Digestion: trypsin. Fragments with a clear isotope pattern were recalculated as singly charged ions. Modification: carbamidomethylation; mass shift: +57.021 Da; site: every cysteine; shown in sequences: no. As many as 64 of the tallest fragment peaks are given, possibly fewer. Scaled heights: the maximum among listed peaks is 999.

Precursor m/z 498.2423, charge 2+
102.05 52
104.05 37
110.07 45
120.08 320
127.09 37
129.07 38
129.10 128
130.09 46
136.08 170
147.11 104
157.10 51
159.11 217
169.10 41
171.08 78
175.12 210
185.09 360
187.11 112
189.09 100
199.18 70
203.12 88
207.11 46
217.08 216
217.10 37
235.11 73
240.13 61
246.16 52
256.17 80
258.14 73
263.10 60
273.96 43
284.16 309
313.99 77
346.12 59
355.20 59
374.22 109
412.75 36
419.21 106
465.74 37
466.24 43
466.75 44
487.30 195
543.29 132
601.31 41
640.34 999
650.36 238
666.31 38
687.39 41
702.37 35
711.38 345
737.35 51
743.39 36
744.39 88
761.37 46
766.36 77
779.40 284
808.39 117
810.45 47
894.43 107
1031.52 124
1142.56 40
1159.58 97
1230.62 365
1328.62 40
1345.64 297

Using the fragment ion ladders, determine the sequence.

Precursor m/z 498.2423, charge 2+, neutral mass 994.470 Da.

y ladder, read from the C-terminal end, beginning with water plus a proton (19.018):
y1 175.12: +156.10 = R
y2 246.16: +71.04 = A
y3 374.22: +128.06 = Q
y4 487.30: +113.08 = L/I
y5 650.36: +163.06 = Y
y6 779.40: +129.04 = E
y7 894.43: +115.03 = D
Final y -> MH+: 101.05 = T

b ladder (N-terminus first), start = proton (1.007):
b2 217.08: +216.07 = a gap that fits D + T, or E + S (order open)
b3 346.12: +129.04 = E

Record: peptide TDEYIQAR, matched; mass 994.472 Da, calculated. These steps cannot tell L from I.

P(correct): 99%
Annotation: 102.05 [imm(E)] | 136.08 [imm(Y)] | 175.12 [y1] | 189.09 [a2] | 217.08 [b2] | 246.16 [y2] | 346.12 [b3] | 374.22 [y3] | 487.30 [y4] | 650.36 [y5] | 779.40 [y6] | 894.43 [y7]